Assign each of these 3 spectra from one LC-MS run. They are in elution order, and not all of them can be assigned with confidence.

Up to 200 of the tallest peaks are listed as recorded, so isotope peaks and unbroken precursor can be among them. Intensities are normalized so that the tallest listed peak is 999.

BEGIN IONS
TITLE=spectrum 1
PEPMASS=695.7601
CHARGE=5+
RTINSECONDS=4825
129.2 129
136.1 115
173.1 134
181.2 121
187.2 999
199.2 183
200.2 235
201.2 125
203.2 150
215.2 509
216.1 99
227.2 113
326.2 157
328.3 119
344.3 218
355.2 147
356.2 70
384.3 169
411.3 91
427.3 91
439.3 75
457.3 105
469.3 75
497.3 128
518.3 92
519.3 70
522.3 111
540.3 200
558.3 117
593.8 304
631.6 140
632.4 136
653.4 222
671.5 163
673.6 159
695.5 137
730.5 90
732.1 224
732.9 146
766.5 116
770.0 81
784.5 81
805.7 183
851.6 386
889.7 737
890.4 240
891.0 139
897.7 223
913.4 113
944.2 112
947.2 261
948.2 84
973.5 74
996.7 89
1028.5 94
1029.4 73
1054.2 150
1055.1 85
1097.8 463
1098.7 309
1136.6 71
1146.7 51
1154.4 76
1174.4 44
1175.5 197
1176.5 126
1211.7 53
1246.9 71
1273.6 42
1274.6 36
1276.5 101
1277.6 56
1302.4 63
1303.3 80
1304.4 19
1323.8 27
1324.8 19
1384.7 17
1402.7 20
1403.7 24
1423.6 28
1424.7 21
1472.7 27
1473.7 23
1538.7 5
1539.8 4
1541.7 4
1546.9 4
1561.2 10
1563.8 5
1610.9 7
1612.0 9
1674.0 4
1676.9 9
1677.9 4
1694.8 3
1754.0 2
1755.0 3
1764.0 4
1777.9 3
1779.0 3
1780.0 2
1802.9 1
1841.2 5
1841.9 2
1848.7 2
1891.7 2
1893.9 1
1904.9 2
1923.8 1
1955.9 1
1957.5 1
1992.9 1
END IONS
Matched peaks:
  187.2 a2
  889.7 y15(2+)
  215.2 b2
  1097.8 y19(2+)
  947.2 y16(2+)
  200.2 y2-18
  897.7 b17(2+) or y24(3+)
  653.4 b6-18
  344.3 b3
  540.3 b5-18
  805.7 y13(2+)
  671.5 b6
  326.2 b3-18
  1054.2 y18(2+)
  355.2 y3
  631.6 y5
  129.2 y1-18
  558.3 b5
  766.5 b7-18
  136.1 Imm-Y
  518.3 y4
  427.3 b4-18
  730.5 y6
  996.7 y17(2+)
  770.0 y20(3+)
  784.5 b7
  1154.4 y20(2+)
  973.5 y8
  1246.9 y22(2+)
  1136.6 y9
  1273.6 y10
  1274.6 y10 13C
  1472.7 y12
  1473.7 y12 13C
  1779.0 y15 13C
  1777.9 y15
Leading candidate: TLETLLLPTANISDVDPAHAQHYQDVLYHAK with an M+1 precursor
Conf.: 0.75
Competing matches: TLETLLLPTANISDVDPAHAQ(deam)HYQDVLYHAK (prob. 0.10); something else (prob. 0.15)
Deamidation and a 13C precursor both add about 1 Da.
Source protein: Ras GTPase-activating-like protein IQGAP2 (IQGAP2, Q13576); Location: 472-502

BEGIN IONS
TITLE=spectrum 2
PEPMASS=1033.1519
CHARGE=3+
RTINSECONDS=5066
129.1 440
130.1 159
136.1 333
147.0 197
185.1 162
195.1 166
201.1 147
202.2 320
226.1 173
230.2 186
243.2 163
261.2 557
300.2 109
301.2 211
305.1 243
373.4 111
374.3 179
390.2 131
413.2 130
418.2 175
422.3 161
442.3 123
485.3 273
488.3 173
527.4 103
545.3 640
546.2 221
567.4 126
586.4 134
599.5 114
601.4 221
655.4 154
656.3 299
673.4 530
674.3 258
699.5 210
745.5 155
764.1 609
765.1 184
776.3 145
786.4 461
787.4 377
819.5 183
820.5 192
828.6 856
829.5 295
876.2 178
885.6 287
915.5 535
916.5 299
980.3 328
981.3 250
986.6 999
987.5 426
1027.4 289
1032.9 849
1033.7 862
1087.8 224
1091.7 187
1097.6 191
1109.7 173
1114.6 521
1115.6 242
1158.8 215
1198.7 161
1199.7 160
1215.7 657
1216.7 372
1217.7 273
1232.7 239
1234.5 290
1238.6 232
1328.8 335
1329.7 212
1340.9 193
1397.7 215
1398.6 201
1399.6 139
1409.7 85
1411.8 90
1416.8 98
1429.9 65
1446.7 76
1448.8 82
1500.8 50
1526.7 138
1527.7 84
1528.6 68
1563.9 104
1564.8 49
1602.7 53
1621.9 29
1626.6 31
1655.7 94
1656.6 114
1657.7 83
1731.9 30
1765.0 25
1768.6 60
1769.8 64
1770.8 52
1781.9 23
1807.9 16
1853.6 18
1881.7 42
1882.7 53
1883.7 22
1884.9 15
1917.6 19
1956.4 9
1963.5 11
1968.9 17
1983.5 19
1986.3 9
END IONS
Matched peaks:
  986.6 y9
  828.6 b14(2+)
  1215.7 y11
  545.3 y5
  764.1 b13(2+)
  261.2 y2
  915.5 y8
  673.4 y6
  1114.6 y10
  786.4 y7
  129.1 y1-18
  987.5 y9 13C
  1216.7 y11 13C
  1328.8 y12
  136.1 Imm-Y
  202.2 b2
  916.5 y8 13C
  1234.5 b11
  674.3 y6 13C
  305.1 b3
  1115.6 y10 13C
  546.2 y5 13C
  1158.8 y20-18(2+)
  1397.7 b12
  1329.7 y12 13C
  699.5 b12(2+)
  1398.6 b12 13C
  147.0 y1
  1097.6 y10-17
  1091.7 b19(2+)
  819.5 b14-18(2+)
  374.3 y3
  418.2 b4
  488.3 y4
  243.2 y2-18
  185.1 b2-17
  1198.7 y11-17
  655.4 y6-18
  1526.7 b13
  390.2 a4
  1656.6 b14 13C
  527.4 y5-18
  1655.7 b14
  1409.7 b25-18(2+)
  1527.7 b13 13C
  1768.6 b15
  1882.7 b16 13C
  1881.7 b16
Leading candidate: NSCISEEERDAYEELLTQAEIQGNINK with an M+1 precursor
Conf.: 0.60
Competing matches: NSCISEEERDAYEELLTQ[+0.9840]AEIQGNINK (prob. 0.15); something else (prob. 0.25)
Deamidation and a 13C precursor both add about 1 Da.

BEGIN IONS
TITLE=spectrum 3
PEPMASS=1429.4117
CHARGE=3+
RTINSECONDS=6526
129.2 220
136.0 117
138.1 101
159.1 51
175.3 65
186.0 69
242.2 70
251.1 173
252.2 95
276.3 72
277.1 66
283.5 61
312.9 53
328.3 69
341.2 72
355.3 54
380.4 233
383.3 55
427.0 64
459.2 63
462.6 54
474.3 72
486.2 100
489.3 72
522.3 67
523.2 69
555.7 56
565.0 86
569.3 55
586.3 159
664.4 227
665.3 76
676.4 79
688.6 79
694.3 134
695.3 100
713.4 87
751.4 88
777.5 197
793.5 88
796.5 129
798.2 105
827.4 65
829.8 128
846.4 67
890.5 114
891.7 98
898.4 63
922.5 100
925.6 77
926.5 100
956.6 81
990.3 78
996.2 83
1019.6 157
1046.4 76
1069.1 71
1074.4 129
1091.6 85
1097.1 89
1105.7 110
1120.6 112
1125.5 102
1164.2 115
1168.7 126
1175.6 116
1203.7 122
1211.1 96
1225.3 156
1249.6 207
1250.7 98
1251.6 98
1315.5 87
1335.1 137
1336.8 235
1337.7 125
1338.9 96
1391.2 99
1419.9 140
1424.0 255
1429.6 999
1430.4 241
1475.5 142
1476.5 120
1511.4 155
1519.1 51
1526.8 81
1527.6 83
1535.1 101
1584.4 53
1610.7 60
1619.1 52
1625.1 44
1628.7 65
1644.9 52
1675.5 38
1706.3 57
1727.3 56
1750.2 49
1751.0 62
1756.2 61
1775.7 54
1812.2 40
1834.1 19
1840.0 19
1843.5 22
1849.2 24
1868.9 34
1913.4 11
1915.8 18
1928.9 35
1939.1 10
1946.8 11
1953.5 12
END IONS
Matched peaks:
  1336.8 y12
  380.4 b3 or b7-18(2+)
  664.4 b6
  129.2 y1-18
  1249.6 y11
  777.5 b7
  251.1 b2
  1019.6 b9
  1335.1 y23(2+)
  694.3 y6
  1337.7 y12 13C
  890.5 b8 or y23(3+)
  922.5 y8
  1250.7 y11 13C
  793.5 y7
  665.3 b6 13C
  522.3 y4
  283.5 b5(2+)
  1812.2 y31(2+)
  1953.5 y34(2+)
Leading candidate: LHEKGVLLEIEDLQVNQFKN(deam)VIFEISPTEEVGDFEVK
Conf.: 0.20
Competing matches: LHEKGVLLEIEDLQ(deam)VNQFKNVIFEISPTEEVGDFEVK (prob. 0.20); LHEKGVLLEIEDLQVNQ(deam)FKNVIFEISPTEEVGDFEVK (prob. 0.20); LHEKGVLLEIEDLQVN(deam)QFKNVIFEISPTEEVGDFEVK (prob. 0.15); something else (prob. 0.25)
Positional isomers that this scan does not fully resolve.

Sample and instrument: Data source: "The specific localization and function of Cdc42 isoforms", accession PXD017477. The material is from Homo sapiens. Experimental condition: strain: HEK; material: cell lysate; extract: GFP-Trap immunoprecipitation, on-bead trypsin/LysC digest; time: 2 days after transfection. Protease for the digest: trypsin. Note that the data were acquired on Orbitrap Fusion with HCD fragmentation. Fragment m/z values are accurate only to about 0.5.